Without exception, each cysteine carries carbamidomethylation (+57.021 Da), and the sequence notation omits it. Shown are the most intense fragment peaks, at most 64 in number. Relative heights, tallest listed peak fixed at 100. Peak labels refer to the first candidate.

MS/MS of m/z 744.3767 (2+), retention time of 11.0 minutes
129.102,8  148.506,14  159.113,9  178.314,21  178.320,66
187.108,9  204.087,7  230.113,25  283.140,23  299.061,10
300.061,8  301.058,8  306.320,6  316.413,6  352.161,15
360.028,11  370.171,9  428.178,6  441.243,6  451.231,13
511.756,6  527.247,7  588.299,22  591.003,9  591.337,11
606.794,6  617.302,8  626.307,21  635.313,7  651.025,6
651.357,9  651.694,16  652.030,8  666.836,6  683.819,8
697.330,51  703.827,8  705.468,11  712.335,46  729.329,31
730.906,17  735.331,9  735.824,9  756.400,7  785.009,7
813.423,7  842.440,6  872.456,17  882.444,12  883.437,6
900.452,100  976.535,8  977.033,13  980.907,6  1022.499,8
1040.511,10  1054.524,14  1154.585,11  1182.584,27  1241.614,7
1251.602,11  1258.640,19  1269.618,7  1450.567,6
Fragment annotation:
y_6+: 588.30
y_13+: 1258.64
b_2+: 230.11
b_7+: 756.40
b_8+: 813.42
b_9+: 900.45
b_11+: 1054.52
b_12+: 1182.58
b_13+: 1269.62
b_13++: 635.31
y_13-NH3+: 1241.61
b_6-H2O+: 651.36
b_9-H2O+: 882.44
b_13-H2O+: 1251.60
b_13-H2O++: 626.31
a_9+: 872.46
a_12+: 1154.59
int. PGQ: 283.14
int. SPGQ: 370.17
ID: TQPRSVSGSPGQSVT, 99%
Mods: none; Chemical formula: C60H102N20O24; Monoisotopic mass: 1486.7376 Da; Precursor error: +0.8 ppm; Explained intensity: 39%; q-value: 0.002; Source protein: Immunoglobulin lambda variable 2-11 (IGLV2-11, P01706); Protein positions: 24-38; Termini: one end was not made by the enzyme; Order not shown by the fragments: T1-Q2, P3-S7, P10-G11, V14-T15

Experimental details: The sample was taken from Homo sapiens. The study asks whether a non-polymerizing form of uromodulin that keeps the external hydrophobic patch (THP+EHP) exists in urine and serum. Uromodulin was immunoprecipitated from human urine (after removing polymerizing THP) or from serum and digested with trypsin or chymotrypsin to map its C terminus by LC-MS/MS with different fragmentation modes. Sample conditions: method: Orbitrap Fusion Lumos, chymotrypsin digest, EThcD. Proteolytic enzyme: chymotrypsin. Which fragmentation method? HCD.